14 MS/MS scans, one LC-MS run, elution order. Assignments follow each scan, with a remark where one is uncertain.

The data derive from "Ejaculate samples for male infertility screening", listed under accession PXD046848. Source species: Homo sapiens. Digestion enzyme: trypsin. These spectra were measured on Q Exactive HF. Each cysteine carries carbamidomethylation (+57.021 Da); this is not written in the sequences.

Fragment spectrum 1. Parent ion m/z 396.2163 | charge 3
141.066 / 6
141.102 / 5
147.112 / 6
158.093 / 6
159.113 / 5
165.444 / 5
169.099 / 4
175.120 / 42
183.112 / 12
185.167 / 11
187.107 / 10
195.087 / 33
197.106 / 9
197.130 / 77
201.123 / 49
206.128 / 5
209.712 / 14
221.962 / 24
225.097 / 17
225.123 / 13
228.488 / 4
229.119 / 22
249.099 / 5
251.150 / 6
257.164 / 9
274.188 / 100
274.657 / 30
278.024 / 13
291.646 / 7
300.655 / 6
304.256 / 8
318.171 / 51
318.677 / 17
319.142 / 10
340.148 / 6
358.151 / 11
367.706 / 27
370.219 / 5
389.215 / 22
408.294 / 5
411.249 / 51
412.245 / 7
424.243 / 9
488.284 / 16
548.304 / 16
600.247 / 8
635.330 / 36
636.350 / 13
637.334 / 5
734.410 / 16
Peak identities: -
ID: unidentified
Neutral mass: 1185.627 Da

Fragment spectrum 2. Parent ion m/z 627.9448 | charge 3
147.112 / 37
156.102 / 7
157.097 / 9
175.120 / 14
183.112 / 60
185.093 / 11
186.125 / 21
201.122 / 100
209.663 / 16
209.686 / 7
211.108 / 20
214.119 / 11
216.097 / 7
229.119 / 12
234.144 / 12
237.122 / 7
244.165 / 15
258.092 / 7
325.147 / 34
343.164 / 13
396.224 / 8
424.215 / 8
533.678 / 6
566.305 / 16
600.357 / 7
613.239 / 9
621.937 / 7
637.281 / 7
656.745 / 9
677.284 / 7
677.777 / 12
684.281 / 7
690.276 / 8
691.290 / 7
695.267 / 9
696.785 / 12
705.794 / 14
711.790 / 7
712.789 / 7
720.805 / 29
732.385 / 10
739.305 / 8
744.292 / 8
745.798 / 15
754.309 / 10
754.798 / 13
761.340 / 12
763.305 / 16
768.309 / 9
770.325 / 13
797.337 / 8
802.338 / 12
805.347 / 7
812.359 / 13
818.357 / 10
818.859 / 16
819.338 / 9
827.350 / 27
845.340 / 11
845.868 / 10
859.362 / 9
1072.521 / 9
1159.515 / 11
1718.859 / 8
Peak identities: -
ID: unidentified
Neutral mass: 1880.813 Da

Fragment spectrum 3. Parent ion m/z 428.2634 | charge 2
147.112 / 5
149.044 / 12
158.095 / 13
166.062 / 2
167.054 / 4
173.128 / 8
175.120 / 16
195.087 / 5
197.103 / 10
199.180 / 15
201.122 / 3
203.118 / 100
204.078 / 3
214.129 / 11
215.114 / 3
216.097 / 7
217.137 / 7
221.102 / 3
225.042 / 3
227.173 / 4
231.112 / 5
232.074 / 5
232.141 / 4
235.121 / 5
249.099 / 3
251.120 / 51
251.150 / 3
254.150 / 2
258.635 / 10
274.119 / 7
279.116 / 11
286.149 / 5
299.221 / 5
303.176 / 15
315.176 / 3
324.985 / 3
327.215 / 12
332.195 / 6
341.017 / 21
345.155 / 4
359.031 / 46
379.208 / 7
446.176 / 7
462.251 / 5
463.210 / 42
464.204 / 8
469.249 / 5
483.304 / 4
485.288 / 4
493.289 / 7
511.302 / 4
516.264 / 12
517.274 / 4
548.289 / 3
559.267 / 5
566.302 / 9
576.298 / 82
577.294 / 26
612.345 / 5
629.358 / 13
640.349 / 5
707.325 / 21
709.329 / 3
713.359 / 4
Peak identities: -
ID: no reliable match
Neutral mass: 854.512 Da

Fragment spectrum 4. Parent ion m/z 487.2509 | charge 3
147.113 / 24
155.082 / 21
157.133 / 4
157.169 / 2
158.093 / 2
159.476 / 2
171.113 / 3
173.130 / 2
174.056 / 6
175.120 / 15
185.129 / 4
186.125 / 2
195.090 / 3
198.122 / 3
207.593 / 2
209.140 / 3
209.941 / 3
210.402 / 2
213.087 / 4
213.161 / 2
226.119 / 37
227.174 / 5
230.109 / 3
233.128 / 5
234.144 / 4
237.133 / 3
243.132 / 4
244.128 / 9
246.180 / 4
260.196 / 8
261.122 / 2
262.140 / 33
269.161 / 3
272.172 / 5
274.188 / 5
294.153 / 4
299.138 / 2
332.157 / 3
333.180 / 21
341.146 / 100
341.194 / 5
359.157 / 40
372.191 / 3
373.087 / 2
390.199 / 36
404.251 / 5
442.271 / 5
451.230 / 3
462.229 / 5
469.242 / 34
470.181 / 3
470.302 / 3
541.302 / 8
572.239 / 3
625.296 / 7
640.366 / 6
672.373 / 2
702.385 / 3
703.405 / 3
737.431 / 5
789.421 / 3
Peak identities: -
ID: unidentified
Neutral mass: 1458.731 Da

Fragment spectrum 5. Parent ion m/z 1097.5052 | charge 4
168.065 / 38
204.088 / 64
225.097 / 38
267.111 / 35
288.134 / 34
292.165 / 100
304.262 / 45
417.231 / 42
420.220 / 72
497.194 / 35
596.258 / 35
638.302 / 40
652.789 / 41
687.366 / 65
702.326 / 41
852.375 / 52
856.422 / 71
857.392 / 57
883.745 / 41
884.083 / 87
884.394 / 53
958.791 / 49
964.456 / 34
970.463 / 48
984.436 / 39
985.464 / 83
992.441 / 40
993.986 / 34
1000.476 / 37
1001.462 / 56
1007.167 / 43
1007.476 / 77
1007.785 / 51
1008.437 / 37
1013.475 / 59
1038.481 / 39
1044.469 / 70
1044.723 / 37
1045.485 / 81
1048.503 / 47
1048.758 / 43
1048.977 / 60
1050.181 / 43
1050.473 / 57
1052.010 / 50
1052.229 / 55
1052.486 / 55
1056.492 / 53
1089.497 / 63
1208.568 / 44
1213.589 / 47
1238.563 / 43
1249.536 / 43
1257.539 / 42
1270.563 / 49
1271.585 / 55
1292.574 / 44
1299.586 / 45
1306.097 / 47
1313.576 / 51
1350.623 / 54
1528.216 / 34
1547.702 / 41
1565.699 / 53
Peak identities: -
ID: no peptide assigned
Neutral mass: 4385.992 Da

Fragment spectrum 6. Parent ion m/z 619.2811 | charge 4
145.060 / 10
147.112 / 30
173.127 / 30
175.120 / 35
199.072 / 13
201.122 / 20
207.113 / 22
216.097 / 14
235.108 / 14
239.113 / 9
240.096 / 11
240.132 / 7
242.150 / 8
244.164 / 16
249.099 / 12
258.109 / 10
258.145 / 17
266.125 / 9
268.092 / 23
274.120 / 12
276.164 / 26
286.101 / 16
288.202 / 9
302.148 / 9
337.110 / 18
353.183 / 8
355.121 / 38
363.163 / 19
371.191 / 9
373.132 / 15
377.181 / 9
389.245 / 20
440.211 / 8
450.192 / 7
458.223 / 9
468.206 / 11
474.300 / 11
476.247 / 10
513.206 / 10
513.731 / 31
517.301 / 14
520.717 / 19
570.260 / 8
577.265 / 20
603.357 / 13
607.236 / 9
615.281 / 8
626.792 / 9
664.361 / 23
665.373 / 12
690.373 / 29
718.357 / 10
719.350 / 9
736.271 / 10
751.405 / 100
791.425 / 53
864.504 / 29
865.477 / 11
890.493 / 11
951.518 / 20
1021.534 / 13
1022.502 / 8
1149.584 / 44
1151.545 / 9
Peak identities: -
ID: unassigned
Neutral mass: 2473.095 Da

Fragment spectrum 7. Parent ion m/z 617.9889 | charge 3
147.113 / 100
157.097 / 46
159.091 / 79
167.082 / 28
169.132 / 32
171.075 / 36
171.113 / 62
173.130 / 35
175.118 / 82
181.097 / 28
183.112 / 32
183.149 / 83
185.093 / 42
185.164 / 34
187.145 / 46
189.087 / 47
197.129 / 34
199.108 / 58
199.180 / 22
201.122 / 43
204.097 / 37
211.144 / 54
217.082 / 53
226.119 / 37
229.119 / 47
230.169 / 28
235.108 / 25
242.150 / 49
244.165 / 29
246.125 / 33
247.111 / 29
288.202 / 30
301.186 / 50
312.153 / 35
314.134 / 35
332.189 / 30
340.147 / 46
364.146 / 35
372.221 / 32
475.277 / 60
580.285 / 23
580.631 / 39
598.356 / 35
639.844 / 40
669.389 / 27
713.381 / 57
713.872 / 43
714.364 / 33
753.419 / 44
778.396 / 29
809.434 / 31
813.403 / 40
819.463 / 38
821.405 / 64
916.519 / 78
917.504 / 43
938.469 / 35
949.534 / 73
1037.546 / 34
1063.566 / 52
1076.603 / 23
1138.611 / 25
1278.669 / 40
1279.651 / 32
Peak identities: -
ID: unknown
Neutral mass: 1850.945 Da

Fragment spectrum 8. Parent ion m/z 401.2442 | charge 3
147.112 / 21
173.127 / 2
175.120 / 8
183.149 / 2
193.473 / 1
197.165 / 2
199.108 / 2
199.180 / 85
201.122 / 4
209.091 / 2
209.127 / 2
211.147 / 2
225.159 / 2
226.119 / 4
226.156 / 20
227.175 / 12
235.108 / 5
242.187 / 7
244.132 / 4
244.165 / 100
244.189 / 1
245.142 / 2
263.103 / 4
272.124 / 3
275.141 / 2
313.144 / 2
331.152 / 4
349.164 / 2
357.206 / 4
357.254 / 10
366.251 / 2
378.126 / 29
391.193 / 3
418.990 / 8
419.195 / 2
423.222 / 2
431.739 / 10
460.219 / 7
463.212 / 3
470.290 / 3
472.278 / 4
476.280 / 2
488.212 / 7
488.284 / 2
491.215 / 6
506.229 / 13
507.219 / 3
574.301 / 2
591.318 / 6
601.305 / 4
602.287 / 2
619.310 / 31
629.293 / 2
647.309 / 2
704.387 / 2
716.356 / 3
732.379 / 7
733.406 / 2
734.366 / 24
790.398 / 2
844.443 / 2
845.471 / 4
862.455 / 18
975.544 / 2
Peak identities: 147.11 [y1], 733.41 [y6], 862.46 [y7], 431.74 [y7 2+], 975.54 [y8], 488.28 [y8 2+], 227.18 [b2], 844.44 [y7-H2O], 423.22 [y7-NH3 2+], 199.18 [a2]
ID: IILEKNDTKK
Estimated probability: 25%
Neutral mass: 1200.711 Da

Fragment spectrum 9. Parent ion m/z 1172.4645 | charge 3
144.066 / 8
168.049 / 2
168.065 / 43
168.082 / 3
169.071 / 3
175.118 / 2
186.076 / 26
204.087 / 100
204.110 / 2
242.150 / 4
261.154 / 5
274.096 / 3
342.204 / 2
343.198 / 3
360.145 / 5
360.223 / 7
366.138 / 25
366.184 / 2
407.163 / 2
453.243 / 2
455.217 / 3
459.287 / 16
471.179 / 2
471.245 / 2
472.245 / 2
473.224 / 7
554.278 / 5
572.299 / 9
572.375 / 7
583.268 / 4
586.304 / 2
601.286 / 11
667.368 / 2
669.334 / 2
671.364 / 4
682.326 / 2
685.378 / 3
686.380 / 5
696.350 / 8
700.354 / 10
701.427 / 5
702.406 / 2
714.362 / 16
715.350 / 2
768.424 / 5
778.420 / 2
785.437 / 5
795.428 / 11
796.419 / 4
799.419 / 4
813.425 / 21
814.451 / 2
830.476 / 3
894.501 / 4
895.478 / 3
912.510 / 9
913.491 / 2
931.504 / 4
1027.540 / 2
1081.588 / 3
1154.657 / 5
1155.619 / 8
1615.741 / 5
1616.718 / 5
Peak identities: -
ID: not identified
Neutral mass: 3514.372 Da

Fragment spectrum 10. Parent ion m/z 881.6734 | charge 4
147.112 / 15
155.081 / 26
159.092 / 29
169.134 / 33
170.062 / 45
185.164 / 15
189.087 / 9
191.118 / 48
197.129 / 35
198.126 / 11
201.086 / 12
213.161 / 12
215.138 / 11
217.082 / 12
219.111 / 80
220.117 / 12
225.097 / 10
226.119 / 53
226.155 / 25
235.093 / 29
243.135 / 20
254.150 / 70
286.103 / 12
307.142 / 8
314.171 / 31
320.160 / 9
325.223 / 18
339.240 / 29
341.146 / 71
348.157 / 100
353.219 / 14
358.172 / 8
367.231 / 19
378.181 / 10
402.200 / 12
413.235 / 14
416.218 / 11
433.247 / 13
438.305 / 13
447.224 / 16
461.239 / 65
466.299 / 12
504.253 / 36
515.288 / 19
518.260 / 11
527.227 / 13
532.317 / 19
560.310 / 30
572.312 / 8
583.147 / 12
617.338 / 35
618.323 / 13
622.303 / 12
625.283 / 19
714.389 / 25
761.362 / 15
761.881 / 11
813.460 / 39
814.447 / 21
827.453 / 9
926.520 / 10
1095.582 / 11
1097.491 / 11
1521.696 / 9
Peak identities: -
ID: no reliable match
Neutral mass: 3522.664 Da

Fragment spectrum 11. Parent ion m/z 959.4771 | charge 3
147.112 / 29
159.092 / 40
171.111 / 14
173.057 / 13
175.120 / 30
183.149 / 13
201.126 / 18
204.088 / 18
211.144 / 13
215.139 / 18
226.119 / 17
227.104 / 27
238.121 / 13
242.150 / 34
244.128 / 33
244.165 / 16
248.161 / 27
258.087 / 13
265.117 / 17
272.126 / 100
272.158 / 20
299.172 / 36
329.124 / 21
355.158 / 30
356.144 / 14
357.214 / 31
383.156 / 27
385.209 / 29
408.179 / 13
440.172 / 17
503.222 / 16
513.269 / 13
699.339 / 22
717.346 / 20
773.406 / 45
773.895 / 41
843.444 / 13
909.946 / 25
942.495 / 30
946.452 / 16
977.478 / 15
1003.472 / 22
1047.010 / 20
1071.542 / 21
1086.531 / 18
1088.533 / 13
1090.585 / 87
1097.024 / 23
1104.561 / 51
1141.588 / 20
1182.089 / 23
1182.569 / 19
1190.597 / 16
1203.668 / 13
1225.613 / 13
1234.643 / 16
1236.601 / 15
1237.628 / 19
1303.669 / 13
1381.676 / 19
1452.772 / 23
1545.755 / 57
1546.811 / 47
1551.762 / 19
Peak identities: -
ID: not identified
Neutral mass: 2875.409 Da

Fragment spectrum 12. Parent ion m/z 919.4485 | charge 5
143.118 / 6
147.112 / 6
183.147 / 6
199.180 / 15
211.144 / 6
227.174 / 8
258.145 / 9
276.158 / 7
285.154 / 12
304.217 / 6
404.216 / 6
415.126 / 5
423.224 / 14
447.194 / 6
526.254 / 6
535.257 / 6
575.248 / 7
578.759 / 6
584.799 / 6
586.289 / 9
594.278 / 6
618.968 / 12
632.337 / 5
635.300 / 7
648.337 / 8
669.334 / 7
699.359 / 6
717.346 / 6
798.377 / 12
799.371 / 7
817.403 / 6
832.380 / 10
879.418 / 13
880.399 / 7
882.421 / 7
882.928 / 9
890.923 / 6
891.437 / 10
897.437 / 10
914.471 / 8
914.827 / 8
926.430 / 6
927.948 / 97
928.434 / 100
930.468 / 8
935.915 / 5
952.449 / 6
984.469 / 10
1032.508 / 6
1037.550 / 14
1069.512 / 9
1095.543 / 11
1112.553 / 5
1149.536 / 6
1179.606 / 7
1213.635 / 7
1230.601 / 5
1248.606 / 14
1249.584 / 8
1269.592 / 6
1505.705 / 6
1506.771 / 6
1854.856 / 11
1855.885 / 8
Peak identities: 147.11 [y1], 276.16 [y2], 423.22 [y3], 586.29 [y4], 699.36 [y5], 1179.61 [y9], 879.42 [y14 2+], 1854.86 [y15], 927.95 [y15 2+], 618.97 [y15 3+], 984.47 [y16 2+], 227.17 [b2], 1149.54 [b10], 1248.61 [b11], 1505.71 [b14], 817.40 [b15 2+], 890.92 [b16 2+], 926.43 [b17 2+], 258.15 [y2-H2O], 1032.51 [y17-NH3 2+], 1230.60 [b11-H2O], 199.18 [a2], 211.14 [int(LP)], 285.15 [int(NGL)], 447.19 [int(M[Oxidation]ALD)]
ID: LIM[Oxidation]YSAHDTTVSGLQM[Oxidation]ALDVYNGLLPPYASCHLTELYFEK
Estimated probability: 90%
Chemical formula: C207H314N48O64S3
Theoretical neutral mass: 4592.1954 Da
Neutral mass: 4592.206 Da

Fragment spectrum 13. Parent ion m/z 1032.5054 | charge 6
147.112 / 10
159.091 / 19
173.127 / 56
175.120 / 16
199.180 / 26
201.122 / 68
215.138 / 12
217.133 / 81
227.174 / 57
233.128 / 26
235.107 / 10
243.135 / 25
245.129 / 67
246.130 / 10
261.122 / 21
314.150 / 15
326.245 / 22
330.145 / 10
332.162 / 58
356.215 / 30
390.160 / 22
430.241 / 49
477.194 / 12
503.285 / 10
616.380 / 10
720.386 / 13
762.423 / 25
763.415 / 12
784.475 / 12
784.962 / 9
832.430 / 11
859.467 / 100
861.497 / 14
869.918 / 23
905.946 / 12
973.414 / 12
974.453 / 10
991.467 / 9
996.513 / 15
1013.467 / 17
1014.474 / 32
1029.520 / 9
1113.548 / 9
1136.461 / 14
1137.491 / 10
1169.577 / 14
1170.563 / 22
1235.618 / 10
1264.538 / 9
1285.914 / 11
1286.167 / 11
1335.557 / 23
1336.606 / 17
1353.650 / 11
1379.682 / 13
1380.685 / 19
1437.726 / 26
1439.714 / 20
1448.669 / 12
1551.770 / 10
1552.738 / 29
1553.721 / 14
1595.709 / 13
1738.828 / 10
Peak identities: -
ID: unassigned
Neutral mass: 6188.989 Da

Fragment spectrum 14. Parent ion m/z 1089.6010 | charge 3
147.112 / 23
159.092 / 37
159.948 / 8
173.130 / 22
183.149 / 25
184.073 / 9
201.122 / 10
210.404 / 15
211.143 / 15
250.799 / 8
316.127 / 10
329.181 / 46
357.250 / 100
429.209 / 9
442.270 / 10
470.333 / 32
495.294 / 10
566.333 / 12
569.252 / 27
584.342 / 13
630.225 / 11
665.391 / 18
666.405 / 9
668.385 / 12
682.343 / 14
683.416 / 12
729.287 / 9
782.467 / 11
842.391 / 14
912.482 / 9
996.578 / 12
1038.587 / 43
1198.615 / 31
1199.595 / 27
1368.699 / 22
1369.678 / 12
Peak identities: -
ID: no confident match
Neutral mass: 3265.781 Da